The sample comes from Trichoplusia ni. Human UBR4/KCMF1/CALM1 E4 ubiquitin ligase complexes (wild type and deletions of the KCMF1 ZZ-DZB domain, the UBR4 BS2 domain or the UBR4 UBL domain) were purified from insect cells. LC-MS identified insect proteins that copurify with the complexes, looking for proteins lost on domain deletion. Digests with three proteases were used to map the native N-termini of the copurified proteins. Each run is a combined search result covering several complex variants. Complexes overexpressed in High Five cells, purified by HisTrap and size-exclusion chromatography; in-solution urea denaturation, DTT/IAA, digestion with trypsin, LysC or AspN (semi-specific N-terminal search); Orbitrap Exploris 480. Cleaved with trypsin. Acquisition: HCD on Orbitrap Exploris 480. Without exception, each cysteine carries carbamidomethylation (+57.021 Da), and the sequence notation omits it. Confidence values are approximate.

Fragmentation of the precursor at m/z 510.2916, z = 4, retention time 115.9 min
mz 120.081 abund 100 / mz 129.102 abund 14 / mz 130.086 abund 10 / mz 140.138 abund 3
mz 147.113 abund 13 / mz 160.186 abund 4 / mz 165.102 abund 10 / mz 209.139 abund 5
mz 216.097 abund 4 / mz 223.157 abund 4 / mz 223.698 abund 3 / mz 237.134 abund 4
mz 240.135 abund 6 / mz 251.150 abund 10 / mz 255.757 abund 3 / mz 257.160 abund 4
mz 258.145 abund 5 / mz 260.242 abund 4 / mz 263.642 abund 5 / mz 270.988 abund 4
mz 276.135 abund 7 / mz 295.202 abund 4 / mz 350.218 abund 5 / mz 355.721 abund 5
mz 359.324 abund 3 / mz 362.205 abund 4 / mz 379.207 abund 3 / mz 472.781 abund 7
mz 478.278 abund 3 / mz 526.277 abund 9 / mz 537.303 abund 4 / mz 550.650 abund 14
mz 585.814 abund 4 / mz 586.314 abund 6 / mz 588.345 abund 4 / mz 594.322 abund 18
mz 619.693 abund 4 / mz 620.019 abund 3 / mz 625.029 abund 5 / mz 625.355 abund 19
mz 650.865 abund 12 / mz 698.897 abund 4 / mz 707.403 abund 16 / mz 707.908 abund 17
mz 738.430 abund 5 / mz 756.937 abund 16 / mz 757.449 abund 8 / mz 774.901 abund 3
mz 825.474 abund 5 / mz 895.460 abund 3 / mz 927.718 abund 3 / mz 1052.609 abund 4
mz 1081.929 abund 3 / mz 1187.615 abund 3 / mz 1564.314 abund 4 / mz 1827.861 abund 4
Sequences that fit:
#1 FQLHVLLNELRELASQK [high, 99%]
Neutral mass: 2037.137 Da
Stretches of unproven order: F1-Q2, L10-A14, S15-Q16
Annotation: 120.081 -> immonium F | 129.102 -> y1-H2O | 130.086 -> y1-NH3 | 147.113 -> y1 | 209.139 -> internal HV-CO | 216.097 -> internal SQ | 223.157 -> internal LH-CO | 237.134 -> internal HV | 251.150 -> internal LH | 257.160 -> y2-H2O | 258.145 -> y2-NH3 | 263.642 -> b4(2+) | 276.135 -> b2 | 350.218 -> internal LHV | 362.205 -> y3 | 379.207 -> internal QLH | 472.781 -> y8(2+) | 478.278 -> internal QLHV | 526.277 -> b4 | 537.303 -> y9(2+) | 550.650 -> y14(3+) | 585.814 -> y10-NH3(2+) | 586.314 -> y10-NH3(2+)+i | 588.345 -> y15(3+) | 594.322 -> y10(2+) | 625.355 -> b5 | 650.865 -> y11(2+) | 698.897 -> y12-NH3(2+) | 707.403 -> y12(2+) | 707.908 -> y12(2+)+i | 738.430 -> b6 | 756.937 -> y13(2+) | 825.474 -> y14(2+)